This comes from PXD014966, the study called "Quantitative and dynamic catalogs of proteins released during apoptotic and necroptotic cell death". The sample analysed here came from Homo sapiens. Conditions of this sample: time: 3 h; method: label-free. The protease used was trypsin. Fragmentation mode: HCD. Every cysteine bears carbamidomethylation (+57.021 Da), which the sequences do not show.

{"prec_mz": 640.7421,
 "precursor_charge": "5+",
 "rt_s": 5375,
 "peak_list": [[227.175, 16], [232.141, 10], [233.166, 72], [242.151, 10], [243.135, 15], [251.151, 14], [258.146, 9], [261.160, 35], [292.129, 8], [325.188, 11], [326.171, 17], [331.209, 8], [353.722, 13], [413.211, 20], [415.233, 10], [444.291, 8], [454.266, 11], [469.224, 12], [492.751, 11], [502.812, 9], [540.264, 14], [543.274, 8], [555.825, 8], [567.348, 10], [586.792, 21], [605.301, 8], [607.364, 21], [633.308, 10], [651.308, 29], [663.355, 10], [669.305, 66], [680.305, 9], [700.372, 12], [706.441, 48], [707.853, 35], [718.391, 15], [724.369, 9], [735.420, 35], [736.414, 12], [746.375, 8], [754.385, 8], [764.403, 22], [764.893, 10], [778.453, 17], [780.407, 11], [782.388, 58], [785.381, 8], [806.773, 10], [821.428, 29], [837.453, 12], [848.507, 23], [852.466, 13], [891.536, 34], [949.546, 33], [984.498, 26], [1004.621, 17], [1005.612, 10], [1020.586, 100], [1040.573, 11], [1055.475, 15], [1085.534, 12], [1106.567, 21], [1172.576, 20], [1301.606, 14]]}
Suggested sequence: HLM(+15.99)AAEIPNIKPDILIIESTYGTHIHEK
Certainty: confident, 99%
Next best: none found
Modified residues: oxidation on M3
Chemical formula: C144H231N37O43S
Mass error: -0.2 ppm
Cleavages seen: 17 of 27
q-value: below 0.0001
Source protein: Cleavage and polyadenylation specificity factor subunit 3 (CPSF3, Q9UKF6)
Neutral mass: 3198.674 Da
Peak assignments:
y3+ +HEK 413.211
y5+ +HI 663.355
y6+ +T 764.403
y7+ +G 821.428
y8+ +Y 984.498
y8++ 492.751
y9+ +T 1085.534
y9++ 543.274
y10+ +S 1172.576
y10++ 586.792
y11+ +E 1301.606
y11++ 651.308
y12++ +I 707.853
y19+++ 736.414
y21+++ +PN 806.773
b2+ +HL 251.151
b4+ +M(+15.99)A 469.224
b5+ +A 540.264
b6+ +E 669.305
b7+ +I 782.388
b10+ +PNI 1106.567
b14++ 780.407
y2-H2O+ 258.146
b6-CH4SO+ 605.301
b7-CH4SO+ 718.391
IPN internal 325.188
PDI internal 326.171
IKPD internal 454.266